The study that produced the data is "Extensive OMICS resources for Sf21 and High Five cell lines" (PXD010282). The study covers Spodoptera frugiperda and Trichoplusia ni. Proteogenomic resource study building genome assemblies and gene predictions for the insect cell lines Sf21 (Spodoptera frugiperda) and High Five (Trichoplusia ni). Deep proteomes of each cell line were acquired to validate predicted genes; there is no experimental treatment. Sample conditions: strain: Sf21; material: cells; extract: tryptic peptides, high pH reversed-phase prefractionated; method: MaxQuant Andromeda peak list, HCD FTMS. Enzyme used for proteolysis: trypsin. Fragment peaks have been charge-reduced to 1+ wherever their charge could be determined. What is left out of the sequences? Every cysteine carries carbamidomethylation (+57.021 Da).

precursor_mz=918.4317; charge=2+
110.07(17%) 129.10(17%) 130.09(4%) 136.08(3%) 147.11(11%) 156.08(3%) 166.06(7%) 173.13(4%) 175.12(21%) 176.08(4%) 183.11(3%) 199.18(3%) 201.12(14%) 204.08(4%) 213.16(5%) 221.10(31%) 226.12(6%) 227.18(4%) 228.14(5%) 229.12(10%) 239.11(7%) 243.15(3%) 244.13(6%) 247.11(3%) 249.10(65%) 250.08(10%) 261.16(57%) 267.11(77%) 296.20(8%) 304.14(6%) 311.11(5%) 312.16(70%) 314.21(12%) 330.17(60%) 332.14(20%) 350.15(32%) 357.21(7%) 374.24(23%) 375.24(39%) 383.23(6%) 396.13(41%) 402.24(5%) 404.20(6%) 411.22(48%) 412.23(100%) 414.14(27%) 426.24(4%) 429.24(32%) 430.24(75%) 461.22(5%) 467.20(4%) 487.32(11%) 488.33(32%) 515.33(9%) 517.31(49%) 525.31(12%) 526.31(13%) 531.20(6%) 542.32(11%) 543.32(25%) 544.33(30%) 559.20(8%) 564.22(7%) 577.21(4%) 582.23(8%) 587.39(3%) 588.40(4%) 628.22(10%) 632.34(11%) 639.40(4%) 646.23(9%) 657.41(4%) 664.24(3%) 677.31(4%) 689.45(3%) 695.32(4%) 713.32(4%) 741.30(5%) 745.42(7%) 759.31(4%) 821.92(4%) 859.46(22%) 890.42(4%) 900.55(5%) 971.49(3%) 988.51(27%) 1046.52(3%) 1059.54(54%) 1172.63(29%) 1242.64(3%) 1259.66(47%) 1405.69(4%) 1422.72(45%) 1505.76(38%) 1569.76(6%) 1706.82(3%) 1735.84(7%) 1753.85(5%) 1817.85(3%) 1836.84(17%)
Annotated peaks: 110.07 [imm(H)], 136.08 [imm(Y)], 173.13 [SL-CO internal], 175.12 [y(1)], 183.11 [SL-H2O internal], 201.12 [SL internal], 228.14 [NL internal], 229.12 [LD internal], 239.11 [a(2)], 249.10 [b(2)-H2O], 267.11 [b(2)], 311.11 [M[Oxidation]Y internal], 312.16 [LDT-H2O internal], 330.17 [LDT internal], 350.15 [b(3)-CH4SO], 396.13 [b(3)-H2O], 414.14 [b(3)], 430.24 [y(7)^2], 517.31 [y(4)], 559.20 [b(4)-H2O], 577.21 [b(4)], 632.34 [y(5)], 646.23 [b(5)-H2O], 664.24 [b(5)], 713.32 [b(6)-CH4SO], 745.42 [y(6)], 759.31 [b(6)-H2O], 859.46 [y(7)], 971.49 [y(8)-NH3], 988.51 [y(8)], 1059.54 [y(9)], 1172.63 [y(10)], 1242.64 [y(11)-NH3], 1259.66 [y(11)], 1405.69 [y(12)-NH3], 1422.72 [y(12)], 1505.76 [y(13)-CH4SO], 1569.76 [y(13)], 1706.82 [y(14)]
Top candidate: EHM[Oxidation]YSLAENLDTQLR (confidence 0.99)
Elemental formula: C77H122N22O28S
Matched intensity: 55%
Neutral mass: 1834.849 Da
Order not fixed by the main ion series: T12-L14